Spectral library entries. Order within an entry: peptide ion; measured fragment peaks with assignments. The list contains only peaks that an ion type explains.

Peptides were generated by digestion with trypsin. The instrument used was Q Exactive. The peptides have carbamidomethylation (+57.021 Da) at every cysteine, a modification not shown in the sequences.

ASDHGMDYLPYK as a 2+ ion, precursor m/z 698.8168
110.07 37 immonium H
129.10 24 y1-H2O
130.09 26 y1-NH3
136.08 18 immonium Y
147.11 37 y1
225.10 5 DH-CO internal
233.13 37 PY-CO internal
253.09 5 DH internal
261.12 24 PY internal
310.18 31 y2
383.17 13 a4
407.23 100 y3
411.16 11 b4
439.16 5 b8++
441.16 5 DHGM internal
468.18 11 b5
520.31 4 y4
599.23 6 b6
696.24 5 b7-H2O
714.25 47 b7
849.32 18 a8
859.30 11 b8-H2O
877.32 85 b8
962.40 12 a9
972.38 11 b9-H2O
986.46 15 y8
990.40 54 b9
1123.53 11 y9
Reliability: confident